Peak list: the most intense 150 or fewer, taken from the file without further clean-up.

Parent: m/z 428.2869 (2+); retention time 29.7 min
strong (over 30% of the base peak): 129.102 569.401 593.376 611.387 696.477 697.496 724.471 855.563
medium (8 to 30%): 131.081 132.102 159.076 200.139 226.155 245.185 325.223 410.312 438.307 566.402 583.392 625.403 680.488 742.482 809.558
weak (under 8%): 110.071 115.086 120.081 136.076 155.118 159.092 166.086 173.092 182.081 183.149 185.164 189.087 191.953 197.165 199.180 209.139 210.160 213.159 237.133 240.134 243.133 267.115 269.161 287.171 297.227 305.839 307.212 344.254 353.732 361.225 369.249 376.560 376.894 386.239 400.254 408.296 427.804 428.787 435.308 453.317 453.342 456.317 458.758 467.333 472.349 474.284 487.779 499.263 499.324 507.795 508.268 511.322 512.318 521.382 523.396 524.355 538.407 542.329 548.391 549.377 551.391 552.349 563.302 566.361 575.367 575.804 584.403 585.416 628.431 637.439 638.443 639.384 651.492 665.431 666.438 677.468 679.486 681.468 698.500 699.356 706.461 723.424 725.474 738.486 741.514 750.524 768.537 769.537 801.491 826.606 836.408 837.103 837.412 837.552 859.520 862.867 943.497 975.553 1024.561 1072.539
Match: SAKPKVLL (confidence 0.99)
Molecular formula: C40H74N10O10 | Error: +0.4 ppm | Share of listed intensity explained: 63% | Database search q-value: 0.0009 | Organism: Homo sapiens | Observed mass: 854.559 Da | Residues whose order the peaks leave open: none
Annotated peaks: 131.081: a2, 132.102: y1, 159.076: b2, 245.185: y2, 269.161: b3-H2O, 287.171: b3, 325.223: internal PKV, 344.254: y3, 353.732: b7-H2O++, 438.307: internal PKVL, 453.317: internal KPKV, 472.349: y4, 512.318: b5, 569.401: y5, 583.392: a6, 593.376: b6-H2O, 611.387: b6, 696.477: a7, 697.496: y6, 698.500: y6 M+1, 706.461: b7-H2O, 724.471: b7, 725.474: b7 M+1, 768.537: y7, 769.537: y7 M+1, 855.563: parent

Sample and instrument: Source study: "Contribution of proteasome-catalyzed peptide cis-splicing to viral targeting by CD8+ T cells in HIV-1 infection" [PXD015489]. Sample origin: Homo sapiens. The sample: strain: C8166; material: T cell line cells; treatment: uninfected; extract: HLA class I-bound peptides (W6/32 immunoprecipitation). Peptides analyzed as is, no protease digest. The mass spectrometer used for acquisition was Orbitrap Fusion Lumos.